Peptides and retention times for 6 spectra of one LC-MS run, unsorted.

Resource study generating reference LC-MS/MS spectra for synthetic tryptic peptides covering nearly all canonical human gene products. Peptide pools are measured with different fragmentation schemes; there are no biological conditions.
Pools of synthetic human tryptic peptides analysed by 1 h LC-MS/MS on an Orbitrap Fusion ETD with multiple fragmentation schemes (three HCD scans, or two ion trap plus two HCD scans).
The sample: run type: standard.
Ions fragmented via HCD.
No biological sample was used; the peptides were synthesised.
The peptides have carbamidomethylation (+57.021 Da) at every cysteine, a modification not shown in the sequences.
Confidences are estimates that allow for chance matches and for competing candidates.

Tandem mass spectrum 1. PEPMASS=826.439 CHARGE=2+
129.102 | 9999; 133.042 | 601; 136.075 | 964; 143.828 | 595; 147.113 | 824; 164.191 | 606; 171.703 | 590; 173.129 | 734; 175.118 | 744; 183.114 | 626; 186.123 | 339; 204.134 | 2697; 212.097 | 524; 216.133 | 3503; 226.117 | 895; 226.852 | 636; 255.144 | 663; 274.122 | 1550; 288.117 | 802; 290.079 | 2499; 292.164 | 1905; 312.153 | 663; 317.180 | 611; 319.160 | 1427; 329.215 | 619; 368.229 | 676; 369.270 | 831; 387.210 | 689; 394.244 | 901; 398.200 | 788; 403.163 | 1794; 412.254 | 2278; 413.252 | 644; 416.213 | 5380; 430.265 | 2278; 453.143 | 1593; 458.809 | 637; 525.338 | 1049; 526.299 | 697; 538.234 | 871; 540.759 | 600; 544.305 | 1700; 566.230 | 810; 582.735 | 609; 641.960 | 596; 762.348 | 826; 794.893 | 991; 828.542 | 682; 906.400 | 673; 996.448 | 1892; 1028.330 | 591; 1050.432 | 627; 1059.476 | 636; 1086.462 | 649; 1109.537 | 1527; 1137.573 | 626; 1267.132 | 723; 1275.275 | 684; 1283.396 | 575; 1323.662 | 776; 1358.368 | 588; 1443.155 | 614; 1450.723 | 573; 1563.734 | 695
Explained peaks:
mz,ion
147.113,y1 +K
204.134,y2 +G
319.160,y3 +D
416.213,y4 +P
544.305,y5 +K
996.448,y8 +CEY
1109.537,y9 +L
1323.662,y11 +TI
329.215,b3 +ISK
430.265,b4 +T
129.102,y1-H2O
186.123,y2-H2O
398.200,y4-H2O
526.299,y5-H2O
183.114,b2-H2O
412.254,b4-H2O
525.338,b5-H2O
173.129,a2
317.180,int SKT
403.163,int LCE
453.143,int CEY
566.230,int LCEY
133.042,Imm-C(cam)
136.075,Imm-Y
Candidate peptides: {"ISKTILCEYKPDGK": 0.99}
Retention time: 25.8 min

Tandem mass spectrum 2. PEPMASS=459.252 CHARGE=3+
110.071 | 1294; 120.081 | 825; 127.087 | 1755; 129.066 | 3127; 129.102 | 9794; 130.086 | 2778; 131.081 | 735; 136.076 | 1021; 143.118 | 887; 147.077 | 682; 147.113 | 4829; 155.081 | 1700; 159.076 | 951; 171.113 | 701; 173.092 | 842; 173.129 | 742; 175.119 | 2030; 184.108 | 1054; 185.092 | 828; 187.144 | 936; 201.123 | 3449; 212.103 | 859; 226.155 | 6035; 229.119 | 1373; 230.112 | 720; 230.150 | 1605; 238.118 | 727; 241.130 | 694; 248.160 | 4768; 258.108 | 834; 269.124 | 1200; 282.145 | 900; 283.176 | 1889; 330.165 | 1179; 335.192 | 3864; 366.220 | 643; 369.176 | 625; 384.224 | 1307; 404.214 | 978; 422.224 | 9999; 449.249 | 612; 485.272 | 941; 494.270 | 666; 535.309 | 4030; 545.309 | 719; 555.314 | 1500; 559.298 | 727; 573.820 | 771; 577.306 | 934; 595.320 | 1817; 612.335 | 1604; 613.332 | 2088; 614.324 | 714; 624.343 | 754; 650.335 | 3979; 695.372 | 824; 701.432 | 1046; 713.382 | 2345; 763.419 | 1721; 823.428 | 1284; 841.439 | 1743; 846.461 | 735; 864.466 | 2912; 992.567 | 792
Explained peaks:
mz,ion
147.113,y1 +K
248.160,y2 +T
335.192,y3 +S
422.224,y4 +S
535.309,y5 +I
650.335,y6 +D
763.419,y7 +L
864.466,y8 +T
992.567,y9 +K
545.309,y10++ +P
573.820,y11++ +G
624.343,y12++ +T
129.066,b2 +GA
230.112,b3 +T
613.332,b7
841.439,b9 +LD
129.102,y1-H2O
130.086,y1-NH3
230.150,y2-H2O
404.214,y4-H2O
846.461,y8-H2O
212.103,b3-H2O
269.124,b4-H2O
494.270,b6-H2O
595.320,b7-H2O
823.428,b9-H2O
127.087,int GP-CO
131.081,int TG-CO
155.081,int GP
159.076,int TG
173.092,int AT
173.129,int IS-CO
201.123,int IS
226.155,int PK
229.119,int LD
283.176,int GPK
330.165,int TLD
384.224,int TGPK
555.314,int PKTLD
Candidate peptides: {"GATGPKTLDISSTK": 0.99}
Retention time: 22.8 min

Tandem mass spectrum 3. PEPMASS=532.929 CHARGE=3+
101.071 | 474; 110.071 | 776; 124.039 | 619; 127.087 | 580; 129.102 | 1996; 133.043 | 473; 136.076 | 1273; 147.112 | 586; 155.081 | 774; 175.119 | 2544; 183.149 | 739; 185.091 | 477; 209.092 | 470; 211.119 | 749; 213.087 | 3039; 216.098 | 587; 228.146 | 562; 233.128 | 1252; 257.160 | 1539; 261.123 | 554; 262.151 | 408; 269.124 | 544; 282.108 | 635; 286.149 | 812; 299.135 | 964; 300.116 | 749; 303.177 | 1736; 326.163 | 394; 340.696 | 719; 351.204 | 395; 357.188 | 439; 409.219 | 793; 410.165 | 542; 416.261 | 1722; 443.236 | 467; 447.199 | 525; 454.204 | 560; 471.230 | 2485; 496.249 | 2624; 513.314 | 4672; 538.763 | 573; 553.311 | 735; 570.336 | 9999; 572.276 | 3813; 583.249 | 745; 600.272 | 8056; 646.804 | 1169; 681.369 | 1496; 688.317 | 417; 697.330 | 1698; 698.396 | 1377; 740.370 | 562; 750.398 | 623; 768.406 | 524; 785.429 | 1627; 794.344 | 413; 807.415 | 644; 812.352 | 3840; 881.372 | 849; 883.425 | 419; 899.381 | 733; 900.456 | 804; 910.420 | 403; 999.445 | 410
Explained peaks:
mz,ion
175.119,y1 +R
303.177,y2 +Q
416.261,y3 +I
513.314,y4 +P
257.160,y4++
570.336,y5 +G
698.396,y6 +Q
785.429,y7 +S
900.456,y8 +D
228.146,b2 +AR
357.188,b3 +E
471.230,b4 +N
600.272,b5 +E
697.330,b6 +P
812.352,b7 +D
899.381,b8 +S
286.149,y2-NH3
553.311,y5-NH3
681.369,y6-NH3
768.406,y7-NH3
883.425,y8-NH3
211.119,b2-NH3
454.204,b4-NH3
583.249,b5-NH3
794.344,b7-H2O
881.372,b8-H2O
443.236,a4
572.276,a5
127.087,int GP-CO
155.081,int GP
185.091,int PD-CO
213.087,int PD
216.098,int SQ
282.108,int PDS-H2O
300.116,int PDS
101.071,Imm-Q
Candidate peptides: {"ARENEPDSQGPIQR": 0.99}
Retention time: 15.8 min

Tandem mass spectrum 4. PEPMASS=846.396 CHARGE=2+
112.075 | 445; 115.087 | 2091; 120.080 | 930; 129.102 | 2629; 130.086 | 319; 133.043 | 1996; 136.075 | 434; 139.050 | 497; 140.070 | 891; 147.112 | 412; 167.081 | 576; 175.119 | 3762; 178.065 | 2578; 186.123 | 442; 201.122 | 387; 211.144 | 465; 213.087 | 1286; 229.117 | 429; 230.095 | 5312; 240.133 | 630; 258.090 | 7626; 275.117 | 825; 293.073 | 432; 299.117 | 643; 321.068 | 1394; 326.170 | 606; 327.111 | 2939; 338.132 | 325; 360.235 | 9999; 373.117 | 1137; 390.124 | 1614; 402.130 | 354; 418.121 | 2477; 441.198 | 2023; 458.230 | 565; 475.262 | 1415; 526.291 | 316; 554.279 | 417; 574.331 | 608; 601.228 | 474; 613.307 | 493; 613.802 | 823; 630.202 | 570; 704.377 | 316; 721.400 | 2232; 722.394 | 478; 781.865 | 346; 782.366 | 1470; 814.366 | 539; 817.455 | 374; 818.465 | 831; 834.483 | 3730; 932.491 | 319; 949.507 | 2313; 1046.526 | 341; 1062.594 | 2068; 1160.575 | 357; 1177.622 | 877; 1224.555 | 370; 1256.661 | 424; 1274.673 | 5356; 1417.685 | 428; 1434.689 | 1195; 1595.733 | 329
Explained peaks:
mz,ion
175.119,y1 +R
360.235,y3 +GK
475.262,y4 +D
574.331,y5 +V
721.400,y6 +F
834.483,y7 +I
949.507,y8 +D
1062.594,y9 +I
1177.622,y10 +D
1274.673,y11 +P
258.090,b2 +PC
418.121,b3 +C
630.202,b5 +PD
704.377,y6-NH3
817.455,y7-NH3
932.491,y8-NH3
1256.661,y11-H2O
1417.685,y12-NH3
230.095,a2
390.124,a3
186.123,int GK
201.122,int DI-CO
213.087,int PD
229.117,int DI
293.073,int CC-CO
321.068,int CC
326.170,int PDI
373.117,int CPD
441.198,int PDID
554.279,int PDIDI
120.080,Imm-F
133.043,Imm-C(cam)
Candidate peptides: {"PCCPDIDIFVDGKR": 0.99}
Retention time: 39.5 min

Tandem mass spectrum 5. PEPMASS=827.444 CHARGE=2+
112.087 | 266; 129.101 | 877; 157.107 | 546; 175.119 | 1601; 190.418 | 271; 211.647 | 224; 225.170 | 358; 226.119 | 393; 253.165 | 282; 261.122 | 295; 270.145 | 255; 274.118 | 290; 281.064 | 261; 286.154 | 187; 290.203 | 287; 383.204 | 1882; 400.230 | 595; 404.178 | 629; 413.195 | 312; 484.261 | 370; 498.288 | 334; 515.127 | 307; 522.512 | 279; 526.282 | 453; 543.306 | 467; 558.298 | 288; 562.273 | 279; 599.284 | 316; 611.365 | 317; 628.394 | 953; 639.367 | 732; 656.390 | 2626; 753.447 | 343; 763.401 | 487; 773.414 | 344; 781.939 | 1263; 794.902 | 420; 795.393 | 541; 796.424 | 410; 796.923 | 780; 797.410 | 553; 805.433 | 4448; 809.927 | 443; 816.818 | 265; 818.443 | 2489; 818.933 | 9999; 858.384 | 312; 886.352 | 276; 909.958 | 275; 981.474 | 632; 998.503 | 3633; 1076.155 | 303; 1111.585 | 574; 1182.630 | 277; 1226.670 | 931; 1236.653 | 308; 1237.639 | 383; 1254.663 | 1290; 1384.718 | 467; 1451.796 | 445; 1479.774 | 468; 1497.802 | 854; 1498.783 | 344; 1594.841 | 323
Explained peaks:
mz,ion
175.119,y1 +R
400.230,y3 +PQ
558.298,y5 +GT
998.503,y9
1111.585,y10 +I
1497.802,y13 +LCL
543.306,b4
656.390,b5 +I
753.447,b6 +P
1254.663,b11
1479.774,b13 +PQ
157.107,y1-H2O
286.154,y2-NH3
383.204,y3-NH3
981.474,y9-NH3
253.165,b2-NH3
413.195,b3-NH3
526.282,b4-NH3
639.367,b5-NH3
1236.653,b11-H2O
1237.639,b11-NH3
628.394,a5
1226.670,a11
818.443,p-H2O++
818.933,p-NH3++
226.119,int PQ
484.261,int CLIP
112.087,Imm-R-NH3
Candidate peptides: {"RLCLIPQNTGTPQR": 0.99}
Retention time: 30.5 min

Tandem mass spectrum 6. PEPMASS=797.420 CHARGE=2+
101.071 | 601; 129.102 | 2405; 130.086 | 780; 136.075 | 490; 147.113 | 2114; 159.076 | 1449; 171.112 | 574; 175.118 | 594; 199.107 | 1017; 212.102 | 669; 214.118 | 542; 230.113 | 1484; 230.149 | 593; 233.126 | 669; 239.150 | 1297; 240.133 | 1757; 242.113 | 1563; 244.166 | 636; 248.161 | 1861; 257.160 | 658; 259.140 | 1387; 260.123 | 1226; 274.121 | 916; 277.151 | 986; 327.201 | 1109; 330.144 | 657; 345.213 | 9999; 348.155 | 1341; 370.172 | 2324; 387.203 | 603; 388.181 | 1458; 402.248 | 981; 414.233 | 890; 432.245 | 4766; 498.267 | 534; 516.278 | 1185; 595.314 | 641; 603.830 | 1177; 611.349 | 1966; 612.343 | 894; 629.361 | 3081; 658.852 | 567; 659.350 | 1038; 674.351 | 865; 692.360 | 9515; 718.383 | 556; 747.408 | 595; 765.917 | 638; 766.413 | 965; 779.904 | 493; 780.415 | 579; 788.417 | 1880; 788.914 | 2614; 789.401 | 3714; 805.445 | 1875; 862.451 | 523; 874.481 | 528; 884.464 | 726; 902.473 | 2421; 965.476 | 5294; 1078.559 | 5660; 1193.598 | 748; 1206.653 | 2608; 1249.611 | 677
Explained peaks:
mz,ion
147.113,y1 +K
248.161,y2 +T
345.213,y3 +P
432.245,y4 +S
595.314,y5 +Y
692.360,y6 +P
805.445,y7 +L
965.476,y8 +C
1078.559,y9 +I
1206.653,y10 +K
603.830,y10++
718.383,y12++ +TQ
159.076,b2 +TG
260.123,b3 +T
388.181,b4 +Q
516.278,b5 +K
629.361,b6 +I
902.473,b8 +CL
129.102,y1-H2O
130.086,y1-NH3
230.149,y2-H2O
327.201,y3-H2O
414.233,y4-H2O
674.351,y6-H2O
658.852,y11-H2O++
659.350,y11-NH3++
242.113,b3-H2O
370.172,b4-H2O
498.267,b5-H2O
611.349,b6-H2O
884.464,b8-H2O
874.481,a8
788.417,p-H2O++
171.112,int PT-CO
199.107,int PT
212.102,int TQ-H2O
230.113,int TQ
257.160,int QK
274.121,int IC
330.144,int PYS-H2O
348.155,int PYS
387.203,int ICL
101.071,Imm-Q
136.075,Imm-Y
788.914,p-H2O++ iso1
Candidate peptides: {"TGTQKICLPYSPTK": 0.99}
Retention time: 30.2 min